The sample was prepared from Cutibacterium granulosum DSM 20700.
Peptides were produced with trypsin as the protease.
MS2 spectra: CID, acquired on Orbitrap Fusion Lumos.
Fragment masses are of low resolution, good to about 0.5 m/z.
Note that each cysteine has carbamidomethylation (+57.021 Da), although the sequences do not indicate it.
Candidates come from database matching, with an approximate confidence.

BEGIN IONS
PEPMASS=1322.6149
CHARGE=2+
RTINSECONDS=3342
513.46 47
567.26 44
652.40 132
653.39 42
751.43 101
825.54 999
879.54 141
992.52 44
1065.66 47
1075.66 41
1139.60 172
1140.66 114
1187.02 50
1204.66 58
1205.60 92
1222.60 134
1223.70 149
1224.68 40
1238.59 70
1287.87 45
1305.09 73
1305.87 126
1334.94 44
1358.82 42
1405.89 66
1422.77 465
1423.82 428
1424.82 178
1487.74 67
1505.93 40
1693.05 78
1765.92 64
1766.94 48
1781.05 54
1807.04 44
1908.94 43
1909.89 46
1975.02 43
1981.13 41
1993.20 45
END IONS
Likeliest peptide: SEVFTTAEDNQPSVM[+15.9949]IQVYQGER [very likely, 90%]
Molecular formula: C112H174N30O42S; Calculated mass: 2643.2123 Da; Share of listed intensity explained: 52%; Backbone bonds with an ion: 8 of 22; Species: Cutibacterium granulosum; Precursor neutral mass: 2643.215 Da; Order not shown by the fragments: S1-A7, E8-Q11, P12-S13, Y19-R23
Matched peaks: 652.40 y5; 751.43 y6; 879.54 y7; 992.52 y8; 1139.60 y9; 1238.59 y10; 1422.77 y12; 1908.94 y16; 1222.60 b11; 1505.93 b14; 1765.92 b16; 1405.89 y12-NH3; 1204.66 b11-H2O; 1205.60 b11-NH3; 1487.74 b14-H2O; 1975.02 b18-H2O; 653.39 y5 isotope; 1140.66 y9 isotope; 1423.82 y12 isotope; 1766.94 b16 isotope; 1909.89 y16 isotope